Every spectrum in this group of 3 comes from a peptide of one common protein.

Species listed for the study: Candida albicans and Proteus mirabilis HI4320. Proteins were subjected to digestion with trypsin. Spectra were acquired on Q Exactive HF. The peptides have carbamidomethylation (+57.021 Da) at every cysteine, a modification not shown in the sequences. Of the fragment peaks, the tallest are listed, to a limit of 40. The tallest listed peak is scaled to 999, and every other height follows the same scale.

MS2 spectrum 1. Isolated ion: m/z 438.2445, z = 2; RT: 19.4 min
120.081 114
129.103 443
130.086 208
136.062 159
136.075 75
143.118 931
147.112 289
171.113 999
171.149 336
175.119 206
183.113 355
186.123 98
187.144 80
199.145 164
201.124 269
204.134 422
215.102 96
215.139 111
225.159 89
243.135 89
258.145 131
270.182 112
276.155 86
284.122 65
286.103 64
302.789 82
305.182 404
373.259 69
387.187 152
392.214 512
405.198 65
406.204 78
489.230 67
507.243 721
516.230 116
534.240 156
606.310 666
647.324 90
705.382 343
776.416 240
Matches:
#1 VAVVDSTGK - very strong, 99%
Peak identities:
- y1, 147.112
- y2, 204.134
- y3, 305.182
- y4, 392.214
- y5, 507.243
- y6, 606.310
- y7, 705.382
- y8, 776.416
- b2, 171.113
- b3, 270.182
- y1-H2O, 129.103
- y1-NH3, 130.086
- y2-H2O, 186.123
- y5-H2O, 489.230
- a2, 143.118
- int VV-CO, 171.149
- int VV, 199.145
- int VD, 215.102

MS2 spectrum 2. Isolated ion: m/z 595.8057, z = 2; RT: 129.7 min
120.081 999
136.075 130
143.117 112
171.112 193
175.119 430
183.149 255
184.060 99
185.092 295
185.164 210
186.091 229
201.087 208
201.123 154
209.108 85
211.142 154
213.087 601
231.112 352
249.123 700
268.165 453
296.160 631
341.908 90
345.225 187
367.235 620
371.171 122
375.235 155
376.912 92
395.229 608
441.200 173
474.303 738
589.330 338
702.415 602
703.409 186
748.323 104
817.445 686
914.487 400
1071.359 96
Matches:
#1 EFPDLDVSLR - very strong, 99%
Peak identities:
- y1, 175.119
- y3, 375.235
- y4, 474.303
- y5, 589.330
- y6, 702.415
- y7, 817.445
- y8, 914.487
- a2, 249.123
- int PD-CO, 185.092
- int SL, 201.123
- int PD, 213.087
- int PDLD, 441.200
- imm(F), 120.081

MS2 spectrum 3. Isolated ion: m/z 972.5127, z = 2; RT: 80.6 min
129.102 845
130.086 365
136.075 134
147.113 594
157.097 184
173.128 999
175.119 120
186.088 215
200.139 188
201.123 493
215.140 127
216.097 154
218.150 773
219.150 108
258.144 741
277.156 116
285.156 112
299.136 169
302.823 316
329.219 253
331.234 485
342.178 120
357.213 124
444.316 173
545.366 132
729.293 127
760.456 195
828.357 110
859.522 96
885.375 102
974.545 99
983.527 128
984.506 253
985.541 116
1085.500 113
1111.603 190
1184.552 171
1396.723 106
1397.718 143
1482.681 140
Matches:
#1 SIGVGQYQHDVSQTLLAK - very strong, 99%
Peak identities:
- y1, 147.113
- y2, 218.150
- y3, 331.234
- y4, 444.316
- y5, 545.366
- y7, 760.456
- y8, 859.522
- y9, 974.545
- y10, 1111.603
- b2, 201.123
- b3, 258.144
- b4, 357.213
- b10, 1085.500
- y1-H2O, 129.102
- y1-NH3, 130.086
- y2-H2O, 200.139
- b14-H2O, 1482.681
- a2, 173.128
- a4, 329.219
- int GV, 157.097
- int GQ, 186.088
- int TL, 215.140
- int SQ, 216.097
- int VGQ, 285.156
- int GVGQ, 342.178
- imm(Y), 136.075

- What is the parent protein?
  Transcription accessory protein (tex, B4EZJ1, Proteus mirabilis).

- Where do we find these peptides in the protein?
  VAVVDSTGK (341-349), EFPDLDVSLR (431-440), SIGVGQYQHDVSQTLLAK (463-480).

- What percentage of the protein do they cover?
  Coverage 5% (37/777 residues).